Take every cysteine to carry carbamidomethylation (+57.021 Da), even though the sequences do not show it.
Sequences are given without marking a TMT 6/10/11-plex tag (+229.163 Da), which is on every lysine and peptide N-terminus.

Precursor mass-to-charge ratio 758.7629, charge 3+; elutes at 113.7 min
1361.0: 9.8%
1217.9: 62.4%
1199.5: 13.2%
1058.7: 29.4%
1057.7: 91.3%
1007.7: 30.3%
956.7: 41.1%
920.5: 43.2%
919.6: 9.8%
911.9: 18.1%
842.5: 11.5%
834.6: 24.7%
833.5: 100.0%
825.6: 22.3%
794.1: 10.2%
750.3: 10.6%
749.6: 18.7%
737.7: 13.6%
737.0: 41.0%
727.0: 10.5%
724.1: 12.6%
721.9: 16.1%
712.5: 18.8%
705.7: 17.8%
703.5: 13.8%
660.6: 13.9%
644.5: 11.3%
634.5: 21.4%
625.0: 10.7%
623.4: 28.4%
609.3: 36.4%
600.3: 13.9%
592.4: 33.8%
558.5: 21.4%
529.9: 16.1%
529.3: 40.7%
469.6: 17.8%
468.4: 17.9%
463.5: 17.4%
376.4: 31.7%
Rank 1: GLASPTSITPISSPLCSK
Estimated probability: 99%
Modified residues: only the fixed ones
Formula: C94[13C]8H174N22[15N]2O31S
Theoretical neutral mass: 2273.2707 Da
Share of listed intensity explained: 65%
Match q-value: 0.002
Protein's organism: Mus musculus
Precursor neutral mass: 2273.267 Da
Stretches of unproven order: G1-S4, P5-I8, P10-I11, P14-L15
Marked peaks: 833.5 -> y5, 1057.7 -> b9, 1217.9 -> y9, 920.5 -> y6, 956.7 -> b8, 529.3 -> b9 2+, 609.3 -> y9 2+, 376.4 -> y1, 1007.7 -> y7, 1058.7 -> b9 isotope, 623.4 -> y3, 834.6 -> y5 isotope, 825.6 -> b7-H2O, 558.5 -> b4, 634.5 -> b11 2+, 712.5 -> b13-H2O 2+, 463.5 -> y2

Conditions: Sample: Mus musculus. Sample conditions: strain: Diversity Outbred; material: heart; mixed in run: 10 mice of ages 6, 12 and 18 months, both sexes. For digestion, trypsin was used. Spectra from Orbitrap Fusion, fragmentation method CID. MS2 resolution: low (0.5 m/z tolerance).